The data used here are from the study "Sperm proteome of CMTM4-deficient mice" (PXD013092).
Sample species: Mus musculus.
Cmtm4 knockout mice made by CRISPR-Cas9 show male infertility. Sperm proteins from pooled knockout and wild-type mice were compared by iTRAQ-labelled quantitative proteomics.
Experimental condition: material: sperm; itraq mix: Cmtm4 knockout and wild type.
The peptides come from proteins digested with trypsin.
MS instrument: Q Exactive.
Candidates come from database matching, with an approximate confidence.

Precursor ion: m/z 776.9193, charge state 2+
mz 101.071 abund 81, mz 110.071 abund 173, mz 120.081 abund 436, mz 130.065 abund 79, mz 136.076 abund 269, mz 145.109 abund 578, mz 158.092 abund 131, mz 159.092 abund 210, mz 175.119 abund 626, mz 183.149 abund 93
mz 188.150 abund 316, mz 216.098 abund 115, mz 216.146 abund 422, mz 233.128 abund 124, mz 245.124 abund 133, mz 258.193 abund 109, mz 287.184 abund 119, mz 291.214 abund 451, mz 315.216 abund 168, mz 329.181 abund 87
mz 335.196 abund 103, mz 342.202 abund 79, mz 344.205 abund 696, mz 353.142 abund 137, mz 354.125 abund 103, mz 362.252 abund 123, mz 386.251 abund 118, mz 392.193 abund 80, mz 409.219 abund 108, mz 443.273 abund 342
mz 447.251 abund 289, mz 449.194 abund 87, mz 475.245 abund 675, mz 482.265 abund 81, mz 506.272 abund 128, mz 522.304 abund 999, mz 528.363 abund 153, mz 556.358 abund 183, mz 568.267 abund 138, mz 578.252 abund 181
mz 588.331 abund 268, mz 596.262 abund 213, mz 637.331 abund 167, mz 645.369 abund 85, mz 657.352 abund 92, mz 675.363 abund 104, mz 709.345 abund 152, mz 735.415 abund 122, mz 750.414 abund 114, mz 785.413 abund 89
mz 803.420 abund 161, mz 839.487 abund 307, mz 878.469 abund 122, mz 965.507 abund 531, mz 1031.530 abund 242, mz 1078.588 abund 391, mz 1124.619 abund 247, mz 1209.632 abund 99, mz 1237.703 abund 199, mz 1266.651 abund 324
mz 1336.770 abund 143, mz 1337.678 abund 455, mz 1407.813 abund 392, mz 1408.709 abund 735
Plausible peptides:
1) [iTRAQ4plex]-AAGMLSQLDLFSR: 0.99
Modified residues: an iTRAQ 4-plex tag on the N-terminus
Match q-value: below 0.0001
Protein's organism: Mus musculus
Observed mass: 1551.824 Da
Peak annotations:
* 175.119 = y1
* 409.219 = y3
* 522.304 = y4
* 637.331 = y5
* 750.414 = y6
* 878.469 = y7
* 965.507 = y8
* 1078.588 = y9
* 1209.632 = y10
* 1266.651 = y11
* 1337.678 = y12
* 216.146 = b1
* 287.184 = b2
* 344.205 = b3
* 475.245 = b4
* 588.331 = b5
* 675.363 = b6
* 803.420 = b7
* 1031.530 = b9
* 158.092 = y1-NH3
* 245.124 = y2-NH3
* 392.193 = y3-NH3
* 657.352 = b6-H2O
* 785.413 = b7-H2O
* 188.150 = a1
* 447.251 = a4
* 216.098 = internal SQ
* 329.181 = internal LSQ
* 342.202 = internal LDL
* 101.071 = immonium Q
* 120.081 = immonium F
* 145.109 = cleaved tag